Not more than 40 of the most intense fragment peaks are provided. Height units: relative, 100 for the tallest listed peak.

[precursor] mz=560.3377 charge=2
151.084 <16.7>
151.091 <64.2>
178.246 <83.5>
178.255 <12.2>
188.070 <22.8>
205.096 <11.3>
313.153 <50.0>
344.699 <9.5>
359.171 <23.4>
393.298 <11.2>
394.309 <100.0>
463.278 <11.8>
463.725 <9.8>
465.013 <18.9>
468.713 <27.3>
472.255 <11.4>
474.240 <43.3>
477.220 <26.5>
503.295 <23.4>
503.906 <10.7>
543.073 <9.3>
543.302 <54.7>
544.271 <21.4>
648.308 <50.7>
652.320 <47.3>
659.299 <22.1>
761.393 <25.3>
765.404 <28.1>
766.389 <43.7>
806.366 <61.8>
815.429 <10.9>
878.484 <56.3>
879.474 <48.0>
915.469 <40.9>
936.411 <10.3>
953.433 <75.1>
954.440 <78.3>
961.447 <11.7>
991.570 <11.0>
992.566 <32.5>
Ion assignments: 652.320 is y(5)+, 765.404 is y(6)+, 878.484 is y(7)+, 991.570 is y(8)+
Best candidate: KILIWSGRF, 0.90
Modifications: none
Chemical formula: C55H86N14O11
Monoisotopic mass: 1118.6600 Da
Mass error: +0.7 ppm
Bond coverage: 4 of 8
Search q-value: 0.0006
Protein match: Protein FAM162A (FAM162A, Q96A26)
Residues the ladder does not order: W5-F9
Likely interfering peptide: ASKEQDFFF, charge 2, m/z 559.76; its peaks: 313.153 is y(2)+, 544.271 is b(5)+, 659.299 is b(6)+, 806.366 is b(7)+, 953.433 is b(8)+

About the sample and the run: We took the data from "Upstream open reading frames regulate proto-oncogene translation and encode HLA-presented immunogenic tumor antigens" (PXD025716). Source organism: Homo sapiens. The sample: material: CD34-enriched hematopoietic progenitor cells from mobilized blood; clinical group: benign (no hematological malignancy); extract: HLA class I peptides (W6/32 immunoaffinity); method: nano-LC-MS/MS, Orbitrap Fusion Lumos, CID, positive. The peptides were not produced by a protease digestion step. Fragmentation technique: CID.